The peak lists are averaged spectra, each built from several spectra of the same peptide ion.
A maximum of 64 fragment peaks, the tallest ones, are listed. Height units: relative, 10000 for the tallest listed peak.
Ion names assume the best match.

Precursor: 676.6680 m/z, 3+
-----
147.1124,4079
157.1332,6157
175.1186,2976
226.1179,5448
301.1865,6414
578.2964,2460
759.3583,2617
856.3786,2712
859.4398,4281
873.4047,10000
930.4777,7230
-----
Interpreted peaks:
147.1124 → y1 +K
859.4398 → y7
930.4777 → y8 +A
578.2964 → y10++ +PQ
759.3583 → b7
873.4047 → b8 +N
856.3786 → b8-NH3
157.1332 → a2
226.1179 → int. PQ
First choice: ALSTRN[Deamidated]DNPQAASRPWDK, probability 85%; ALSTRNDN[Deamidated]PQAASRPWDK, probability 5%
The site of the modification is ambiguous.
Modifications: deamidation on N6
Calculated monoisotopic mass: 2026.9821 Da
Cleavages seen: 5 of 17
Species: Escherichia coli
Residues the ladder does not order: A1-D7, P9-Q10, A12-D17

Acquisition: Species sampled: Escherichia coli. Fragmentation = HCD.